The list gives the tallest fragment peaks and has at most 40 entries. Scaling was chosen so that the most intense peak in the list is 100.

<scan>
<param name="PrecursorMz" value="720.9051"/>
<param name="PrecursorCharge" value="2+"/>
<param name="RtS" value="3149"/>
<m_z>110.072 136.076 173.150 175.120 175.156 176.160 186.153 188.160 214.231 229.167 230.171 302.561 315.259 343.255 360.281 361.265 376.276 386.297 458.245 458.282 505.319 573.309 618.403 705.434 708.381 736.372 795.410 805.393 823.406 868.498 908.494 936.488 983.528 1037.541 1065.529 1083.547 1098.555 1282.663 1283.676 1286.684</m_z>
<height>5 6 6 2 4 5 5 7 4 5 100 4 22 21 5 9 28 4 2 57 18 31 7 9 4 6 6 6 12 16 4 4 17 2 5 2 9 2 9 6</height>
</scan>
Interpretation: (+229.16)-LN(+0.98)DYSIEK(+229.16), very high, 99%
PTMs: a TMT 6/10/11-plex tag on the N-terminus, deamidation on N2 and a TMT 6/10/11-plex tag on K8; Precursor mass error: +3.0 ppm; Explained intensity: 82%; Source protein: Titin (Ttn, A2ASS6); Protein's organism: Mus musculus; Residues the ladder does not order: none
Ion assignments:
136.076 → Imm-Y
230.171 → whole tag
315.259 → a1
343.255 → b1
376.276 → y1
458.282 → b2
505.319 → y2
573.309 → b3
618.403 → y3
705.434 → y4
708.381 → a4
736.372 → b4
795.410 → a5
805.393 → b5-H2O
823.406 → b5
868.498 → y5
908.494 → a6
936.488 → b6
983.528 → y6
1037.541 → a7
1065.529 → b7
1098.555 → y7

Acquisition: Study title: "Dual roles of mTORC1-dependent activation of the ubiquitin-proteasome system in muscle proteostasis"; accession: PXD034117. Origin (species): Mus musculus. Experimental condition: material: skeletal muscle. Protease for the digest: trypsin. For these measurements the instrument was Q Exactive HF.